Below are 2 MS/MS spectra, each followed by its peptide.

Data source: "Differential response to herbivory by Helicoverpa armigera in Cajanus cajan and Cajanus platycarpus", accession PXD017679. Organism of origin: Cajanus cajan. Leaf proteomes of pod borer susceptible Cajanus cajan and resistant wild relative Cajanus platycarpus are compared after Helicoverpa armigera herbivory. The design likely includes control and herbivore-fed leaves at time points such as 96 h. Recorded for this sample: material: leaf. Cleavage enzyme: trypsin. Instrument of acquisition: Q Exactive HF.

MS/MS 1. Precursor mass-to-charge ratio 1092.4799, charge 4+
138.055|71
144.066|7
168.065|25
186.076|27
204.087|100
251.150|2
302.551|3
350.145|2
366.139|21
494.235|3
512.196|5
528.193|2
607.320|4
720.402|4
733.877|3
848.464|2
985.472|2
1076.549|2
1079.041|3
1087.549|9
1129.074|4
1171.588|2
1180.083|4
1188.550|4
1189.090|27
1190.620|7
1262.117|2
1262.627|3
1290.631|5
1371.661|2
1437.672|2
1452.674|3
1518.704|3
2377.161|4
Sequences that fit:
#1 HLQDILGANNLPSNATNSHK, glycosylated (about 2223 Da of glycan, composition uncertain) [90%]
Measured neutral mass: 4365.890 Da
Ions assigned: 138.055 = ox HexNAc fragment, 144.066 = ox HexNAc fragment, 168.065 = ox HexNAc-2H2O, 186.076 = ox HexNAc-H2O, 204.087 = ox HexNAc, 251.150 = b2, 366.139 = ox HexHexNAc, 494.235 = b4, 512.196 = ox HexHexNAcFuc, 528.193 = ox Hex2HexNAc, 607.320 = b5, 720.402 = b6, 848.464 = b8, 1076.549 = b10, 1437.672 = Y4^2, 1518.704 = Y5^2

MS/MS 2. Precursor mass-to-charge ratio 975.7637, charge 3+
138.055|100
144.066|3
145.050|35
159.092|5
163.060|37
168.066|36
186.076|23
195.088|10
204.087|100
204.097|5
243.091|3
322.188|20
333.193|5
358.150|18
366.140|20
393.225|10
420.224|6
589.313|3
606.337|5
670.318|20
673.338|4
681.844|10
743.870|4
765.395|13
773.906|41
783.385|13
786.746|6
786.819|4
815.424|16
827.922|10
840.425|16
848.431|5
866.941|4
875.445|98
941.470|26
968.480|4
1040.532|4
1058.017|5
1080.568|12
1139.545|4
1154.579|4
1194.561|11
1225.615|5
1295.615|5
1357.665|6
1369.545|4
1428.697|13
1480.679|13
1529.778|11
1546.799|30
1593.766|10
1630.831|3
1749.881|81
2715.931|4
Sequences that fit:
#1 ALHAN[Glycan:HexNAc2Hex6]VTGISYSWK [90%]
Mods: an N-glycan of composition HexNAc2Hex6 on N5
Explained intensity: 72%
Bond coverage: 9 of 13
Source protein: Carboxypeptidase (KK1_044050, A0A151QX53)
Location: 388-401
Measured neutral mass: 2924.269 Da
Ions assigned: 138.055 = ox HexNAc fragment, 144.066 = ox HexNAc fragment, 159.092 = immonium W, 168.066 = ox HexNAc-2H2O, 186.076 = ox HexNAc-H2O, 204.087 = ox HexNAc, 322.188 = b3, 333.193 = y2, 366.140 = ox HexHexNAc, 393.225 = b4, 420.224 = y3, 589.313 = b6-17, 606.337 = b6, 670.318 = y5, 681.844 = y12^2, 765.395 = y6-18, 773.906 = Y0^2, 840.425 = y7, 875.445 = Y1^2, 941.470 = y8, 1040.532 = y9, 1058.017 = Y3^2, 1154.579 = y10, 1225.615 = y11, 1546.799 = Y0, 1749.881 = Y1